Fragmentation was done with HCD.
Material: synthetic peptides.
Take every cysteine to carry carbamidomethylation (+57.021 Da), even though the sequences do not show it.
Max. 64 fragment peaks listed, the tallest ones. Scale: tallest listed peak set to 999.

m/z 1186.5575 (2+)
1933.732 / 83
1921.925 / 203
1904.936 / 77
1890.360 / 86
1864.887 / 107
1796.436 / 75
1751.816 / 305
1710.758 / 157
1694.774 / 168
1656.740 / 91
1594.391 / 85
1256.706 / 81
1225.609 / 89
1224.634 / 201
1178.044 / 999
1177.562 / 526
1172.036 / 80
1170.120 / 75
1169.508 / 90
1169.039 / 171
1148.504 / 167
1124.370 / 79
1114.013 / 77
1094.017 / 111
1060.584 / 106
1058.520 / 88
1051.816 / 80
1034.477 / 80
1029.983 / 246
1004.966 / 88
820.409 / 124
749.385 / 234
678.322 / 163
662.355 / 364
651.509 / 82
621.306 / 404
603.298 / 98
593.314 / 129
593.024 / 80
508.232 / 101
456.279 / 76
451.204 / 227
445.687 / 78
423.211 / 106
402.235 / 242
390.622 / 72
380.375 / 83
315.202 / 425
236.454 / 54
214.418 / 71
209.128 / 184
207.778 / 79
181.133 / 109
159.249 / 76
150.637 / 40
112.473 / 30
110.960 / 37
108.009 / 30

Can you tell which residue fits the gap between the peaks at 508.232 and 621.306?
Subtraction gives 113.074, which matches the residue mass of leucine or isoleucine (L/I) (113.084).

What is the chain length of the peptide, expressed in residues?
It has 24 residues.

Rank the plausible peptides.
GQAGHGLGPEEDGFSLASPYSPAK, very strong, 99%

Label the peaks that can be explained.
315.202 y3 +PAK; 402.235 y4 +S; 662.355 y6 +PY; 749.385 y7 +S; 820.409 y8 +A; 1224.634 y12; 1694.774 y16; 1751.816 y17 +G; 1864.887 y18 +L; 1921.925 y19 +G; 1029.983 y20++ +H; 1058.520 y21++ +G; 1094.017 y22++ +A; 451.204 b5; 508.232 b6 +G; 621.306 b7 +L; 678.322 b8 +G; 1148.504 b12; 1710.758 b18; 603.298 b7-H2O; 423.211 a5; 593.314 a7; 1177.562 precursor-H2O++; 1178.044 precursor-NH3++

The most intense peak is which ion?
The m/z 1178.044 peak is precursor-NH3++, meaning the whole peptide after loss of ammonia.

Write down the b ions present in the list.
b5, b6, b7, b8, b12 and b18.